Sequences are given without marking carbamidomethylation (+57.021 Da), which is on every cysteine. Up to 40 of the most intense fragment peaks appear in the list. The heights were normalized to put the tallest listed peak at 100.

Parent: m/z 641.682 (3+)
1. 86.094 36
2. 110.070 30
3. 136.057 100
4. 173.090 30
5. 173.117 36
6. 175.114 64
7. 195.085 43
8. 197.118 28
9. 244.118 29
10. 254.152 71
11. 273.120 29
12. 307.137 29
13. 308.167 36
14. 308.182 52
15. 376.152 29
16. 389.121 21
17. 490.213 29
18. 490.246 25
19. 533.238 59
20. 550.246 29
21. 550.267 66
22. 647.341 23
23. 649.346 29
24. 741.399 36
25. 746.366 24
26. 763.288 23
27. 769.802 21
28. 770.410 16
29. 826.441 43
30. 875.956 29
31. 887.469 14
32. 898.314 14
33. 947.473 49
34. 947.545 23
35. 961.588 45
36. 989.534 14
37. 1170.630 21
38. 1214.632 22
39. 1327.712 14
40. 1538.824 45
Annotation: 550.267 [y4], 947.473 [y9], 826.441 [y15++], 875.956 [y16++], 173.090 [b2], 273.120 [y2-NH3], 533.238 [y4-NH3], 254.152 [b3-H2O], 376.152 [internal PYD], 86.094 [immonium L/I], 110.070 [immonium H]
Rank 1: ATVLGHIQRGGSPVPYDR
ID confidence: uncertain, 60%
Also possible: anything else (uncertain, 40%)
Observed mass: 1922.024 Da

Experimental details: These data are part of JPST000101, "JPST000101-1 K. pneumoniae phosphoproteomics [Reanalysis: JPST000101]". Organism(s): Klebsiella pneumoniae. The sample: extract: phosphopeptide enrichment. Cleaved with trypsin. Recorded on TripleTOF 5600.